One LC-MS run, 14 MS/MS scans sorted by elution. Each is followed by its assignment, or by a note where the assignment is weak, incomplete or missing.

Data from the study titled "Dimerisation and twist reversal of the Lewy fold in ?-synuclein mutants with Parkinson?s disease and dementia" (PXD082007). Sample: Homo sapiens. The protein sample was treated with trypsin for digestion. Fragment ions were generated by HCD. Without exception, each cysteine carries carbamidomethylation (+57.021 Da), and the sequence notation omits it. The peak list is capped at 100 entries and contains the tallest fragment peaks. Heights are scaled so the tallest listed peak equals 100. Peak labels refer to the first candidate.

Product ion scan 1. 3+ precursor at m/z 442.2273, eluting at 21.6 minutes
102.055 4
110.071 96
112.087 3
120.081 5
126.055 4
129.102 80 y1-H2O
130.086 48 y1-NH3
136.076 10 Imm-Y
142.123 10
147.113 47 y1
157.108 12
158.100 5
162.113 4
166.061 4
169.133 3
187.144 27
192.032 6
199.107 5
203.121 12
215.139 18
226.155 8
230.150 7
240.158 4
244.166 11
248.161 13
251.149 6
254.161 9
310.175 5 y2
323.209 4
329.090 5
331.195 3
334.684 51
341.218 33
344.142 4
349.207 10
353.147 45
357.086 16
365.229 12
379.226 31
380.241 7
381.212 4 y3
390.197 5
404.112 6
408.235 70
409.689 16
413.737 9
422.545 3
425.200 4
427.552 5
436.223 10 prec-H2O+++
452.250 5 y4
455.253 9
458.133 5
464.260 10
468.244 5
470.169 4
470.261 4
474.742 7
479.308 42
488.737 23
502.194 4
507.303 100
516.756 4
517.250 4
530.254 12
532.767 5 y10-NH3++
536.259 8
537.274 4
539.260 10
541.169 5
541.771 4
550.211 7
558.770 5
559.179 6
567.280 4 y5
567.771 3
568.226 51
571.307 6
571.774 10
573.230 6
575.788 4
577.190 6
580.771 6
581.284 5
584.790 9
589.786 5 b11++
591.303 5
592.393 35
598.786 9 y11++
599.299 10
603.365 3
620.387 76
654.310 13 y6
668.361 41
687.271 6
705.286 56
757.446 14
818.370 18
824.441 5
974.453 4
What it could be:
1) KN(+0.98)TQVVSDAAYK [tentative, 45%]
2) KNTQ(+0.98)VVSDAAYK [speculative, 25%]
3) something unlisted [speculative, 30%]
Too few site-determining ions to place the modification firmly.
Neutral mass: 1323.660 Da

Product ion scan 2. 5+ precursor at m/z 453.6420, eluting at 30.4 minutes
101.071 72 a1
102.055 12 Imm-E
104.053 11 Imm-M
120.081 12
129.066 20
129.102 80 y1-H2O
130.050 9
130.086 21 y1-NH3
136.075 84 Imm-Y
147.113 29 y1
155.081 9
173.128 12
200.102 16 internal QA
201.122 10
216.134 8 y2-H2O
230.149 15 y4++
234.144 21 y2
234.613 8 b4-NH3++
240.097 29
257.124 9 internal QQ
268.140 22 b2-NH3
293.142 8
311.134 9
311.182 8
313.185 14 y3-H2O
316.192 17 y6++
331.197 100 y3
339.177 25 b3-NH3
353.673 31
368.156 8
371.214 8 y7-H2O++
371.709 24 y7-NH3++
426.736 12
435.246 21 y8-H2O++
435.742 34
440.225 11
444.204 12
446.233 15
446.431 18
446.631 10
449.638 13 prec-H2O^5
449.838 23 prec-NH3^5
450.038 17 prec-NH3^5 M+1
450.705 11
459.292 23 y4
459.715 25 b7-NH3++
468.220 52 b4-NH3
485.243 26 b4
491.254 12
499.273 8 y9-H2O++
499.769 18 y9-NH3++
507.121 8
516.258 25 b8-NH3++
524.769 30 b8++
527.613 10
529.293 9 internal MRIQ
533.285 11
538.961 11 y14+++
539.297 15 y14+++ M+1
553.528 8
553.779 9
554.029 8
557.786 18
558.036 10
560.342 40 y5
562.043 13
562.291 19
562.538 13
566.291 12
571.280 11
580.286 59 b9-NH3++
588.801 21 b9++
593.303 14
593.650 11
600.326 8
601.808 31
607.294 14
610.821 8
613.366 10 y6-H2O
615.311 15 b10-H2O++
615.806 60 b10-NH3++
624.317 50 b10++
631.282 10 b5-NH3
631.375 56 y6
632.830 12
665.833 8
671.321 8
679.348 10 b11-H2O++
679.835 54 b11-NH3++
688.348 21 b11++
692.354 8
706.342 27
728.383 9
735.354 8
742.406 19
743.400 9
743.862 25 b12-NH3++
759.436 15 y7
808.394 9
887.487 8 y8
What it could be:
1) QRAEYMRIQAQQQATKPSK with an M+2 precursor [firm, 99%]
Organism: Homo sapiens
Neutral mass: 2263.174 Da (M+2 peak)

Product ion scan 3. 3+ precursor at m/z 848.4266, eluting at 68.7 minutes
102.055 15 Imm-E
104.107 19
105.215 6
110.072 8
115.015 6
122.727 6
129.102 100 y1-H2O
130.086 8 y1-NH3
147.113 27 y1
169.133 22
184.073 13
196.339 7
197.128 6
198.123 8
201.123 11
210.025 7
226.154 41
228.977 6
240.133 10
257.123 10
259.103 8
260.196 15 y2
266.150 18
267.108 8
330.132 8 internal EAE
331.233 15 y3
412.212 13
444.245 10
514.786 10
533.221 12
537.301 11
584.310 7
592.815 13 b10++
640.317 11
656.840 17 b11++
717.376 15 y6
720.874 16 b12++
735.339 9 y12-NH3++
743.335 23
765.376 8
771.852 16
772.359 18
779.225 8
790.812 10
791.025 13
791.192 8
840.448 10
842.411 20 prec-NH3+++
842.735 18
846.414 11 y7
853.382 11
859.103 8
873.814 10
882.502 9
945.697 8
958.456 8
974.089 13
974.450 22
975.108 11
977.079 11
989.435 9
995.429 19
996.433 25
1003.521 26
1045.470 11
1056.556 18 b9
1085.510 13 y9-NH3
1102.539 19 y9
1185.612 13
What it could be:
1) RLKEAEESLQQQQQEQEEALK with an M+1 precursor [good, 85%]
2) something unlisted [speculative, 15%]
Organism: Homo sapiens
Neutral mass: 2542.258 Da (M+1 peak)

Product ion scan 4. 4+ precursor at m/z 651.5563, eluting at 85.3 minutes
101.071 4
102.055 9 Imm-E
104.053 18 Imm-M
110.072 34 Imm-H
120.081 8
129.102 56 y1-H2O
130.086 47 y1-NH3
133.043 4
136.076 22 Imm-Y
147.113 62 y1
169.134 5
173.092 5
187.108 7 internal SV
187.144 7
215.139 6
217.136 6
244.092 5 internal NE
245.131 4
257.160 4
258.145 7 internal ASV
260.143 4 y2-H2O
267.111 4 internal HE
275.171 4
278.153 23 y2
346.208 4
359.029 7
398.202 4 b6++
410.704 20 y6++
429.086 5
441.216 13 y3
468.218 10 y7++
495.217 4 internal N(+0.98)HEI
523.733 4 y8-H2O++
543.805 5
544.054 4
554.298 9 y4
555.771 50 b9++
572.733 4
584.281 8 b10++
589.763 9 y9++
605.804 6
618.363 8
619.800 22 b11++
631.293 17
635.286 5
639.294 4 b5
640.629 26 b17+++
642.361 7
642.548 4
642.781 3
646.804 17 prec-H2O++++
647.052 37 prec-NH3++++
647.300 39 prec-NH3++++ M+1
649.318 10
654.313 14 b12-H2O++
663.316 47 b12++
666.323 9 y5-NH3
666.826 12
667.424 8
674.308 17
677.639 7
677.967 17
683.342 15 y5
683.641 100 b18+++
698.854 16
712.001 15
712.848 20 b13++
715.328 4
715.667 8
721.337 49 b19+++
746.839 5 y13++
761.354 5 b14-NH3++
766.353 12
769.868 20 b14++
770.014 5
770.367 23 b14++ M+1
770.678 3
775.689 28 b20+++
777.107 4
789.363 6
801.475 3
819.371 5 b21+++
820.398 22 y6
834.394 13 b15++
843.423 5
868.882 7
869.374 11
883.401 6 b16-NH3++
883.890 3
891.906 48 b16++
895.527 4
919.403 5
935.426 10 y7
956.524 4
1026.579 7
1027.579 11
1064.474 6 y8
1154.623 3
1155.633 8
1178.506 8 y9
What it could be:
1) RYTMSRSLDGASVNEN(+0.98)HEIYMK with an M+1 precursor [good, 90%]
Neutral mass: 2602.196 Da (M+1 peak)

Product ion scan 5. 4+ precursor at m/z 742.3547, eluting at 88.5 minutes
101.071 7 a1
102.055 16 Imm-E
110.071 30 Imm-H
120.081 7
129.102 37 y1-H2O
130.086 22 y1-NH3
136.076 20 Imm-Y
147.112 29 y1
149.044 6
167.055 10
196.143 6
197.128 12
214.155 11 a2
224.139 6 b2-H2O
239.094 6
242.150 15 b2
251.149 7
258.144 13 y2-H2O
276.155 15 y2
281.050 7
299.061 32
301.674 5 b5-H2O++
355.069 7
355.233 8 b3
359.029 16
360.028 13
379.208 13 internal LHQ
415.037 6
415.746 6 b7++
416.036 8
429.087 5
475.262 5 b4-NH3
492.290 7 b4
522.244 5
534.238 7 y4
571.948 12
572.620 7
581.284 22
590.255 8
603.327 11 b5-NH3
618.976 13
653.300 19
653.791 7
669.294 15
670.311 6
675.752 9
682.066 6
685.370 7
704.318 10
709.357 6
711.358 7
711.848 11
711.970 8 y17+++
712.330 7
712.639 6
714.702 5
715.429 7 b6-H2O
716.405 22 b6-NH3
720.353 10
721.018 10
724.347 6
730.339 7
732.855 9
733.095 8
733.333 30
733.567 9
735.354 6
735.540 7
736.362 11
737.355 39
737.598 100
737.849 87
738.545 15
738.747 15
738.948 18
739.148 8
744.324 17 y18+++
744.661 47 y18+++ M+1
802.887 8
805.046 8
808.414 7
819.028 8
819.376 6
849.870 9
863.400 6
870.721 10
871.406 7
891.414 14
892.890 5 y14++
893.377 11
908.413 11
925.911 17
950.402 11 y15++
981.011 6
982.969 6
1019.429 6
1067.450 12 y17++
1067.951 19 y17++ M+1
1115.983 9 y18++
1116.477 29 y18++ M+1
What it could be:
1) QLLHQLPPHDNEVRYCNSLDEEEK with an M+3 precursor [good, 85%]
2) something unlisted [speculative, 15%]
Organism: Homo sapiens
Neutral mass: 2965.390 Da (M+3 peak)

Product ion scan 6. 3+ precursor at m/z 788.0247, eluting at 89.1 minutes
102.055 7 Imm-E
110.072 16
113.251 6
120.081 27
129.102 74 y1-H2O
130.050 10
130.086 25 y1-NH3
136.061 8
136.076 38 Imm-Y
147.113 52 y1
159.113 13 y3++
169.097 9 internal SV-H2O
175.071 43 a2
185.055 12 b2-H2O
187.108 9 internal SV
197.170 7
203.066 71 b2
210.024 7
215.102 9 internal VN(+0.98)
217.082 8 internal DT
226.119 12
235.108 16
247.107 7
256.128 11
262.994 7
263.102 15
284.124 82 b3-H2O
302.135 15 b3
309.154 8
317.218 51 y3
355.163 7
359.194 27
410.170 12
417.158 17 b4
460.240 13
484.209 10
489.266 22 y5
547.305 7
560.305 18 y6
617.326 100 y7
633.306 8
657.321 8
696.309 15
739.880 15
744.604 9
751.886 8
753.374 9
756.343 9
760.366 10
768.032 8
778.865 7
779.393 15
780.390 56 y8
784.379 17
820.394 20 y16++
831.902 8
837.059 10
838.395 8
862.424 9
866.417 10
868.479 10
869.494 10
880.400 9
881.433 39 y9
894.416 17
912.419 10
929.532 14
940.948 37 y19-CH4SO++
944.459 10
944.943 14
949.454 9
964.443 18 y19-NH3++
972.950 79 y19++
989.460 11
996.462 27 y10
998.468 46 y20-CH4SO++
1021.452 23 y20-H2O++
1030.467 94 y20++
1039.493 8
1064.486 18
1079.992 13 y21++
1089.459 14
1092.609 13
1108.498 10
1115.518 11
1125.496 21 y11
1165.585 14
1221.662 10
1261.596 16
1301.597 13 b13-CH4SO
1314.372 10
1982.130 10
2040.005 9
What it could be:
1) DSVN(+0.98)GTM(+15.99)ARSSLEDTYGAGDGLK with an M+1 precursor [good, 90%]
Organism: Homo sapiens
Neutral mass: 2361.052 Da (M+1 peak)

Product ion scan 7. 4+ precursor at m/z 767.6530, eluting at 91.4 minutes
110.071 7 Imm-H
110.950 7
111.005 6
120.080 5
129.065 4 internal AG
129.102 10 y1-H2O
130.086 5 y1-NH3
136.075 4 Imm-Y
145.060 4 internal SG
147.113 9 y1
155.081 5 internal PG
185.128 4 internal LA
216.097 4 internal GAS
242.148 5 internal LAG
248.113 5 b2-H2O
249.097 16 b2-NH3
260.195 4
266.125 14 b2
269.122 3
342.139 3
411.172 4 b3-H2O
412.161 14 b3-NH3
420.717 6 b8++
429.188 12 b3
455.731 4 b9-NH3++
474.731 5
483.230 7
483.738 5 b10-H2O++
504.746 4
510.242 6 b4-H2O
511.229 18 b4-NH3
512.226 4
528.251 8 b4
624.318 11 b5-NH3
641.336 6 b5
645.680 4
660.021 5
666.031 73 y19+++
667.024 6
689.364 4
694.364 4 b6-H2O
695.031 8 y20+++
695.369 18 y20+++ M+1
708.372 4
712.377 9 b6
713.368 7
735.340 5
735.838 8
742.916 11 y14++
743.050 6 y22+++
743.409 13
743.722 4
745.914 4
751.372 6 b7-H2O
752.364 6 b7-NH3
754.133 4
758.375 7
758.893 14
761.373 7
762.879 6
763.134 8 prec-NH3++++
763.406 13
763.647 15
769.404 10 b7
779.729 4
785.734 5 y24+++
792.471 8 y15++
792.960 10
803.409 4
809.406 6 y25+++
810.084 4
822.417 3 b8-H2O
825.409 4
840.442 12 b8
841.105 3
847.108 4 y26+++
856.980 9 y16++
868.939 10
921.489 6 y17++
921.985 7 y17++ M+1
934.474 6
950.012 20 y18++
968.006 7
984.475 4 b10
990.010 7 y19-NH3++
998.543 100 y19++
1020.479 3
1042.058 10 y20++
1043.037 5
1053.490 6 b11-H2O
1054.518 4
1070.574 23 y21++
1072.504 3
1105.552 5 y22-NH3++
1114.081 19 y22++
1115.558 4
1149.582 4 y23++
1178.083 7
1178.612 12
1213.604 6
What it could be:
1) QHYVLAGASGSPGEEVAIRPSTAPRSVTTK with an M+1 precursor [firm, 99%]
Organism: Homo sapiens
Neutral mass: 3066.583 Da (M+1 peak)

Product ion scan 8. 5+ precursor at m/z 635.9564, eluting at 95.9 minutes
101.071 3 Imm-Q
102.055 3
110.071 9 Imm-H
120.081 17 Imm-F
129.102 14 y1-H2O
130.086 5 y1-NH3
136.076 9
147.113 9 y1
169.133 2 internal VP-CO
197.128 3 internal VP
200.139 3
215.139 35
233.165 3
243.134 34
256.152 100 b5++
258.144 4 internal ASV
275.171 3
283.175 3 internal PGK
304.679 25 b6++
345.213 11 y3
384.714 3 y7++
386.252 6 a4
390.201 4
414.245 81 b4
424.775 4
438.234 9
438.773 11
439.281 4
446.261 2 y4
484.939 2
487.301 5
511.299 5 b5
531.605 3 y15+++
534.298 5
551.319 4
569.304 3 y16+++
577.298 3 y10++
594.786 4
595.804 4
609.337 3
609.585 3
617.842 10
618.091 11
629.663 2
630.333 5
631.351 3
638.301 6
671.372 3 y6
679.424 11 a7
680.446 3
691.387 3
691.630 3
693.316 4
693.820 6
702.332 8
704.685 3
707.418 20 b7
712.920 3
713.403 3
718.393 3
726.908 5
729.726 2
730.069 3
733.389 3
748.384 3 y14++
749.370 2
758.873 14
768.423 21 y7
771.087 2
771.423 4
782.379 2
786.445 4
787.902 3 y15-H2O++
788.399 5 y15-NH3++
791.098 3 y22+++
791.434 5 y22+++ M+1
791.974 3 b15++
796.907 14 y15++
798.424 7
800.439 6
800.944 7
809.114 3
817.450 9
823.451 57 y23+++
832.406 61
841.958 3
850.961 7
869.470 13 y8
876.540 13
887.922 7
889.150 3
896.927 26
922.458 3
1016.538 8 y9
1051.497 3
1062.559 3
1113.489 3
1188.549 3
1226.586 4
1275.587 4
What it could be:
1) RASVPPVPGKPRQVLPPGTSHFTPPQTPTK with an M+1 precursor [firm, 99%]
Organism: Homo sapiens
Neutral mass: 3174.746 Da (M+1 peak)

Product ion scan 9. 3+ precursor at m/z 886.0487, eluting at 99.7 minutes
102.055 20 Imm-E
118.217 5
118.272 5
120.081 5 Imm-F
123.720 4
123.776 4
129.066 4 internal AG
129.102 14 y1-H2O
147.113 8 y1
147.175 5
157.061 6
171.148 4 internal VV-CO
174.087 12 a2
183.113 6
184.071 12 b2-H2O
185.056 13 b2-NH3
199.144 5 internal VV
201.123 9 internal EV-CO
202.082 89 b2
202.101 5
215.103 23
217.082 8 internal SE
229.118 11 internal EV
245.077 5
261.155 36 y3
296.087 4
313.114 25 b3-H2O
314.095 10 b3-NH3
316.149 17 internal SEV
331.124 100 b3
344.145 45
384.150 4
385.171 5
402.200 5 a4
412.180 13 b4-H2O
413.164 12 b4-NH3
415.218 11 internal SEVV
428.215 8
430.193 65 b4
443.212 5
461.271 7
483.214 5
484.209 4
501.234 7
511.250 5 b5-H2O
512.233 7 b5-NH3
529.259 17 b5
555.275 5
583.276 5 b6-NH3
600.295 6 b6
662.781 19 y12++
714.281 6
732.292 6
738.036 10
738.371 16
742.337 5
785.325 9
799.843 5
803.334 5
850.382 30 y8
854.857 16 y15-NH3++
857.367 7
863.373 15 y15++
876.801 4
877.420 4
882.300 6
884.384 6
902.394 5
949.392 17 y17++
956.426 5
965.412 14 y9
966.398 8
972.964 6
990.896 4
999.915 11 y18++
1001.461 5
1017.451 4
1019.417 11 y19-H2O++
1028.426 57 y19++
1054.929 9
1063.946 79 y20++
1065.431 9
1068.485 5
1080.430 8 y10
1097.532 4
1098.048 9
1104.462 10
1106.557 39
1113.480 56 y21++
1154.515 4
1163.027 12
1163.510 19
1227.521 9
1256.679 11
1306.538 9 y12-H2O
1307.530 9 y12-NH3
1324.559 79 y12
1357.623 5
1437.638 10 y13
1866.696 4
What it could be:
1) NSEVVAGTGDQCLPFDDTRCGDGGK with an M+1 precursor [firm, 99%]
Organism: Homo sapiens
Neutral mass: 2655.124 Da (M+1 peak)

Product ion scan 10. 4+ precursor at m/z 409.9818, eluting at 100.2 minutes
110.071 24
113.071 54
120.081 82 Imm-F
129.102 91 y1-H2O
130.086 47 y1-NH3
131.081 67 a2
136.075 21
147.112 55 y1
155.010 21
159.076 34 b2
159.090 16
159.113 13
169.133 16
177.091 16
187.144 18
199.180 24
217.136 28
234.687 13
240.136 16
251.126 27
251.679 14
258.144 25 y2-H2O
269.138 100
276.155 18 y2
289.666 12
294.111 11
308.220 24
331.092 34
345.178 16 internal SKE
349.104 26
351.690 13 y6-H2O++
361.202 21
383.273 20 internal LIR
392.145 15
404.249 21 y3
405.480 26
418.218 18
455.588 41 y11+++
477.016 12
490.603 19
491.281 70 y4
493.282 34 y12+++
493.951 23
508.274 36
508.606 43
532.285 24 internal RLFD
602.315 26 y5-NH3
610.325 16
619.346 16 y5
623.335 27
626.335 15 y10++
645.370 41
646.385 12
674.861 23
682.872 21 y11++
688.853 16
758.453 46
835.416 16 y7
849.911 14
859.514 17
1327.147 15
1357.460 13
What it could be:
1) GTLIRLFDTQSKEK with an M+1 precursor [firm, 99%]
Organism: Homo sapiens
Neutral mass: 1635.898 Da (M+1 peak)

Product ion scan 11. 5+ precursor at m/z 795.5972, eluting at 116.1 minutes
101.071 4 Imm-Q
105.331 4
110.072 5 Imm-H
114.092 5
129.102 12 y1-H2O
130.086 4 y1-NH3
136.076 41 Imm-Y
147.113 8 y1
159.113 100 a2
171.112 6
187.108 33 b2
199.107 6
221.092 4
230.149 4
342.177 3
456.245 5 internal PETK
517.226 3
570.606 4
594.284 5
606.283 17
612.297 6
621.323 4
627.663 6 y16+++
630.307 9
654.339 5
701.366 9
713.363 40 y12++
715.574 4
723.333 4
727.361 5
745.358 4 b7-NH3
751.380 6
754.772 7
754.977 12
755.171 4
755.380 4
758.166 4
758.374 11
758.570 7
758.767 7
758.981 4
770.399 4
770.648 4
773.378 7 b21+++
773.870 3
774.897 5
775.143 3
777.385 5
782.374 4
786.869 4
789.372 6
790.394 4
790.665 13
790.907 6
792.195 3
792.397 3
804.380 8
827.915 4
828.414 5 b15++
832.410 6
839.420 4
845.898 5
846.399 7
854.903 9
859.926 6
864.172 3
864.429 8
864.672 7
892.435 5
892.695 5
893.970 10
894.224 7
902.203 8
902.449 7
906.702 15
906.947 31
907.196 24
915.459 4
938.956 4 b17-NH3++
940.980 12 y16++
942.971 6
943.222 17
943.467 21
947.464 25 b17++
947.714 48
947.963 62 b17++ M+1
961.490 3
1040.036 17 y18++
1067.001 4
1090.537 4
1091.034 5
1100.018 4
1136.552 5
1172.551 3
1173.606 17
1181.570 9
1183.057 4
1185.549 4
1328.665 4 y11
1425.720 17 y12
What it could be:
1) SVYGLQNDIRSHSPTHTPTPETKPPTEDELQQQIK with an M+2 precursor [tentative, 40%]
2) SVYGLQN(+0.98)DIRSHSPTHTPTPETKPPTEDELQQQIK with an M+1 precursor [speculative, 35%]
3) SVYGLQ(+0.98)NDIRSHSPTHTPTPETKPPTEDELQQQIK with an M+1 precursor [speculative, 10%]
Either deamidation, or the instrument picked a heavier isotope.
Organism: Homo sapiens
Neutral mass: 3972.950 Da (M+2 peak)

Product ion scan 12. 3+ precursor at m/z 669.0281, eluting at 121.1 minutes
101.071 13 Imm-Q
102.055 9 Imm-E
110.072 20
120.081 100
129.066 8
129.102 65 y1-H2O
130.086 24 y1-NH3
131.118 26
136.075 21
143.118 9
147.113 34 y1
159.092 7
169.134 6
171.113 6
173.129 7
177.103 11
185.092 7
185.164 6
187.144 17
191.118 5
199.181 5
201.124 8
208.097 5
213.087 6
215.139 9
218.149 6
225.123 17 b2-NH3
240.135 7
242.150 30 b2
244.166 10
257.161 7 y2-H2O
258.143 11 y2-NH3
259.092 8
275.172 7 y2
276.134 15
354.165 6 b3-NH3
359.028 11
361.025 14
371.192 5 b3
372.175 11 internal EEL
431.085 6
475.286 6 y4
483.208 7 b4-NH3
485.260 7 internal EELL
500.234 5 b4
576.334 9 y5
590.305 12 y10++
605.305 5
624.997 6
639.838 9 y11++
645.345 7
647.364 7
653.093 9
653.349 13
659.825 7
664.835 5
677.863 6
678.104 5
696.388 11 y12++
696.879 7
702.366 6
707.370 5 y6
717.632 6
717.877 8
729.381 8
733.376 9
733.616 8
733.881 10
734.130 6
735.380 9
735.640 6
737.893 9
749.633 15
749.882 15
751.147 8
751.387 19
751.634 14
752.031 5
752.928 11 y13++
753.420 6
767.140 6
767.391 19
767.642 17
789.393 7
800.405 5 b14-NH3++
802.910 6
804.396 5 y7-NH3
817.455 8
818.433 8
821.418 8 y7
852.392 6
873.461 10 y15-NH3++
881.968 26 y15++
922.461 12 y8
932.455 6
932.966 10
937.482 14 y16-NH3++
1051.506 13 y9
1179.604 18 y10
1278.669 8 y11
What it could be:
1) LQEELLVKETNMTSLQK with an M+1 precursor [firm, 99%]
Organism: Homo sapiens
Neutral mass: 2004.062 Da (M+1 peak)

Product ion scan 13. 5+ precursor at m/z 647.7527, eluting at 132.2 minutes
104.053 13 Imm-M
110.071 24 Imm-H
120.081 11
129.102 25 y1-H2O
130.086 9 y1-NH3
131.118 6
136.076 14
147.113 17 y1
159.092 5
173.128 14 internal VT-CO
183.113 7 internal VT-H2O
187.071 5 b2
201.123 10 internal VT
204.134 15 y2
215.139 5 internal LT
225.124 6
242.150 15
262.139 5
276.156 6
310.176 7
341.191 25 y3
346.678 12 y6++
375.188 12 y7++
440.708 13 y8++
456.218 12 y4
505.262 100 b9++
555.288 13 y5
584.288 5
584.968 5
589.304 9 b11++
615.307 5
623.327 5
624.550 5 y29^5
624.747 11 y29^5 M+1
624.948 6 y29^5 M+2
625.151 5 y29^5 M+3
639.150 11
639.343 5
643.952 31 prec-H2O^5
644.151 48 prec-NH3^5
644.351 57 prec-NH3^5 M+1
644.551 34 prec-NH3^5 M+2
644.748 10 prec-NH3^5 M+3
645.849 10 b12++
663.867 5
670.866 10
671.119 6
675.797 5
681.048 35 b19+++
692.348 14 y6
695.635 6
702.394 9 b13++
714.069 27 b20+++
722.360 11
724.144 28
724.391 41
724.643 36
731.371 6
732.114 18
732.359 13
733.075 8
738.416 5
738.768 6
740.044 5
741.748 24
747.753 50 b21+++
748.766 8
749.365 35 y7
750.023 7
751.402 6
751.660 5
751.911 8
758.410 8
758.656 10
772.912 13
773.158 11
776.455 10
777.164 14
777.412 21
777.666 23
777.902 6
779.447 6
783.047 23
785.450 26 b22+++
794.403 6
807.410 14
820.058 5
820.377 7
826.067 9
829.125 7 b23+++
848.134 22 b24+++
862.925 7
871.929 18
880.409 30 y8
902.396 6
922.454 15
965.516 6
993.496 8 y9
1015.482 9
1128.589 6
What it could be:
1) DAVRRPQADPALLTPRSPVVTIMGHVDHGK with an M+1 precursor [firm, 99%]
Organism: Homo sapiens
Neutral mass: 3233.727 Da (M+1 peak)

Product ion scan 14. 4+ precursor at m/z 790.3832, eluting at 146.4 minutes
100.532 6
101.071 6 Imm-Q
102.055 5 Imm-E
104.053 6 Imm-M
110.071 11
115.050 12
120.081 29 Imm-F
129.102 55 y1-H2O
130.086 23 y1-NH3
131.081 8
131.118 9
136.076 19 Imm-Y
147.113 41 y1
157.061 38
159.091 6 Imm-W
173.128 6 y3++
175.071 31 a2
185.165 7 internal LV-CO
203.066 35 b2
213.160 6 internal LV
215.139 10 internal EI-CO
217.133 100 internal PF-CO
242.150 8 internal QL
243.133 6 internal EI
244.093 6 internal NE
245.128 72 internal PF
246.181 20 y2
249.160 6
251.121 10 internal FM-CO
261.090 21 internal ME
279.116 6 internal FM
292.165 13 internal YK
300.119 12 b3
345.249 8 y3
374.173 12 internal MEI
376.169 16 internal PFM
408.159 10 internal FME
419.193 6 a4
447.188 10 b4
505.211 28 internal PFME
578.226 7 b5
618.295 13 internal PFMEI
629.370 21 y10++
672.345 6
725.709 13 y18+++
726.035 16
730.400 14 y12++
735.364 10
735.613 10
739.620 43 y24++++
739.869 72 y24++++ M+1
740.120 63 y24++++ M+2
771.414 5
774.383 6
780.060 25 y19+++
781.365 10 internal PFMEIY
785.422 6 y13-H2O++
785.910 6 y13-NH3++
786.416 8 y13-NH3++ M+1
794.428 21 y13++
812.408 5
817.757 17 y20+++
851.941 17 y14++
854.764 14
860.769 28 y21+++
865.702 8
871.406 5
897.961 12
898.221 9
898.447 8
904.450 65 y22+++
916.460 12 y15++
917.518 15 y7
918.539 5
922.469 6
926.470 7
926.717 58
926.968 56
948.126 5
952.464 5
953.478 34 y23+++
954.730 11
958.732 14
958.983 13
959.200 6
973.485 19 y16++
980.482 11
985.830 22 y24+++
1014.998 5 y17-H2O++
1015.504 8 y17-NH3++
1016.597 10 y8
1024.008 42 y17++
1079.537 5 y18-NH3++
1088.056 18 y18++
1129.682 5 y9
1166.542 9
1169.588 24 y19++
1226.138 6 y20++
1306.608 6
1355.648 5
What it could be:
1) SDPFMEIYKTNEDQSDQLVWRTEVVK with an M+1 precursor [firm, 99%]
Organism: Homo sapiens
Neutral mass: 3157.504 Da (M+1 peak)